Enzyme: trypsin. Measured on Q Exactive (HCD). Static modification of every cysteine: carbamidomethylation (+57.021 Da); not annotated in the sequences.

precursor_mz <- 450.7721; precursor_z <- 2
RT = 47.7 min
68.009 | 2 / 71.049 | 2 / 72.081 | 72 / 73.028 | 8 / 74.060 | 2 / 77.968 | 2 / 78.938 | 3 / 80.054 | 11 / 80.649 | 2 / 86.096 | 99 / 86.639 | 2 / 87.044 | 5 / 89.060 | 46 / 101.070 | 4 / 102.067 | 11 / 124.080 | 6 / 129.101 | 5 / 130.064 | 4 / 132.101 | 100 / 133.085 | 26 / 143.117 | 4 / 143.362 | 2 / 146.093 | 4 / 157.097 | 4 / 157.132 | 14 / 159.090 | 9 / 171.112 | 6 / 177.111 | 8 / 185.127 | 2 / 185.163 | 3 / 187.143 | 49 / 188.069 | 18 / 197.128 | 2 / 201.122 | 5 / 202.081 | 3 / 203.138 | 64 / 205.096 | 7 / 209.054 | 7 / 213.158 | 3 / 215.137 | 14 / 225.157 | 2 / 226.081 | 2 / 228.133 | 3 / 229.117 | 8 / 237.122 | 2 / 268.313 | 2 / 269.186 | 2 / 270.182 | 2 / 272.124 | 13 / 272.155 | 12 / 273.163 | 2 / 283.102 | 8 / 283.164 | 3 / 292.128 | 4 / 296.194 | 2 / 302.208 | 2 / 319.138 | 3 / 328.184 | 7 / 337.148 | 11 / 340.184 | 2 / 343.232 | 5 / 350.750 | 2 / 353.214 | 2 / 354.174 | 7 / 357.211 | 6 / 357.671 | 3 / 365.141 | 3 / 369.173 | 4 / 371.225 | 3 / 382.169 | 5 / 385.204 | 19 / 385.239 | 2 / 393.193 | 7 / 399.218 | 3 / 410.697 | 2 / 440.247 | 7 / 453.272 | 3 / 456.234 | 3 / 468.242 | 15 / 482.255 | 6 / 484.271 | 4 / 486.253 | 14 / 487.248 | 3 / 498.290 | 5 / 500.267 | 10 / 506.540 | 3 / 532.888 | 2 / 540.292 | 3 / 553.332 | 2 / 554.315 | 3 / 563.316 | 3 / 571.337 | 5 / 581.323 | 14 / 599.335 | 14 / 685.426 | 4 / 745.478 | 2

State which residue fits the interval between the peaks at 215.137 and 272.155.
Taking the difference yields 57.018, in agreement with glycine (G), residue mass 57.021.

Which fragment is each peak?
132.101: y1
203.138: y2
302.208: y3
215.137: b2
272.155: b3
371.225: b4
486.253: b5
599.335: b6
185.127: y2-H2O
197.128: b2-H2O
353.214: b4-H2O
468.242: b5-H2O
581.323: b6-H2O
74.060: a1
187.143: a2
343.232: a4
571.337: a6
129.101: internal GV-CO
143.117: internal LG-CO
157.097: internal GV
171.112: internal LG
185.163: internal LV-CO
201.122: internal DL-CO
213.158: internal LV
229.117: internal DL
272.124: internal GVD
328.184: internal VDL
385.204: internal LGVD
399.218: internal DLVA
72.081: imm V
86.096: imm L/I

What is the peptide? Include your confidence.
#1 TLGVDLVAL (confidence 0.99)